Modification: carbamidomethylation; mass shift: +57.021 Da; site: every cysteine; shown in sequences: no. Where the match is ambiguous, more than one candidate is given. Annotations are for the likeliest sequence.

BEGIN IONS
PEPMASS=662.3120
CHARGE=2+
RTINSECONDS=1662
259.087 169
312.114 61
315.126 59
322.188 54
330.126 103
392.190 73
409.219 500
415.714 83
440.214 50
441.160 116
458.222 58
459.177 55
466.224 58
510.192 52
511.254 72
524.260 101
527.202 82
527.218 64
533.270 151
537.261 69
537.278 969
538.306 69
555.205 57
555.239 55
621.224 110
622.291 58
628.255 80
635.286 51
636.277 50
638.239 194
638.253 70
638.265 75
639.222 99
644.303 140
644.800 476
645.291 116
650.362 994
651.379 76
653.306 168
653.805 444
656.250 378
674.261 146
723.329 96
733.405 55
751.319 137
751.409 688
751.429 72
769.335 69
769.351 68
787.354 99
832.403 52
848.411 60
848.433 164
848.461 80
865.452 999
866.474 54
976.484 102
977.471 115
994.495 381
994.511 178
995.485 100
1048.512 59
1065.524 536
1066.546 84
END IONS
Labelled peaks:
ion	m/z
y2+	322.19
y3+	409.22
y4+	537.28
y5+	650.36
y6+	751.41
y7+	865.45
y8+	994.50
y9+	1065.52
y9++	533.27
b3+	330.13
b6+	674.26
b7+	787.35
y3-NH3+	392.19
y6-H2O+	733.41
y7-NH3+	848.43
y8-H2O+	976.48
y8-NH3+	977.47
y9-NH3+	1048.51
y9-H2O++	524.26
b4-H2O+	441.16
b5-H2O+	555.21
b6-H2O+	656.25
b7-H2O+	769.34
parent-H2O++	653.31
parent-NH3++	653.81
internal ENTL	458.22
Rank 1: EEAENTLQSFR, probability 99%
PTMs: none
Protein: Vimentin (VIM, P08670)
Protein positions: 197-207
Taxon: Homo sapiens
Order not shown by the fragments: F10-R11

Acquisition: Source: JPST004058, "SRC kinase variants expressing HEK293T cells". The sample was sourced from Homo sapiens. Recorded for this sample: strain: HEK293T; material: cell lysate; extract: TiO2 phosphopeptide enrichment. Enzymatic digestion was performed using trypsin.